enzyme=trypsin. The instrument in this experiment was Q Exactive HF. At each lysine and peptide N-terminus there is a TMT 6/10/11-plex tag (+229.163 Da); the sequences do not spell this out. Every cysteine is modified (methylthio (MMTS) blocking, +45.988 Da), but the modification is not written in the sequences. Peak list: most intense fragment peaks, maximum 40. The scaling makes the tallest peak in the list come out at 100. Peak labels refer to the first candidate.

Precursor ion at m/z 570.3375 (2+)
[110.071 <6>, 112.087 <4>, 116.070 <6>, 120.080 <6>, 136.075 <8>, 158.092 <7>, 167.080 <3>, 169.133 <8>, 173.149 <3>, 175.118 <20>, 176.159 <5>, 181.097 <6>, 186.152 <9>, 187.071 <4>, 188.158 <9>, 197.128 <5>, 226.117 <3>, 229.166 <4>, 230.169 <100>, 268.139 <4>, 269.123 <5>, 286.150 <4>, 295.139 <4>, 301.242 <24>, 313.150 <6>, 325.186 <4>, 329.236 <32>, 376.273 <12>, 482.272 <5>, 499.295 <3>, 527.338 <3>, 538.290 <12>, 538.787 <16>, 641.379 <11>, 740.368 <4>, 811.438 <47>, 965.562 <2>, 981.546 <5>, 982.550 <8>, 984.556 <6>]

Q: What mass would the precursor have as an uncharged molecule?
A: A neutral mass of 1138.660 Da follows from (m/z − 1.00728) × 2.

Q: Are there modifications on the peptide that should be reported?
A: No.

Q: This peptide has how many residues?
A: Length: 8 residues.

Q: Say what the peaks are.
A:
- 175.118: y1 +R
- 499.295: y4 +PVQ
- 811.438: y7 +PTN
- 329.236: b1 +V
- 527.338: b3 +PT
- 641.379: b4 +N
- 965.562: b7 +PVQ
- 158.092: y1-NH3
- 286.150: y2-NH3
- 482.272: y4-NH3
- 301.242: a1
- 295.139: int PTN-H2O
- 313.150: int PTN
- 325.186: int PVQ
- 112.087: imm. R-NH3
- 230.169: tag ion

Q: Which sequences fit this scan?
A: VPTNPVQR [0.95]

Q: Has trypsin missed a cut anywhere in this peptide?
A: The peptide contains none.

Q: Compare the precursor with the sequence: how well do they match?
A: The calculated m/z comes out at 570.3403, for an error of -5.0 ppm.

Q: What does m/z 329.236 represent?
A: The signal at m/z 329.236 is annotated b1: the first residue (V), charge 1+.

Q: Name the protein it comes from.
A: Pseudouridylate synthase RPUSD4, mitochondrial (Rpusd4, Q9CWX4, Mus musculus), residues 64 to 71; number of other genes with the same peptide: 1.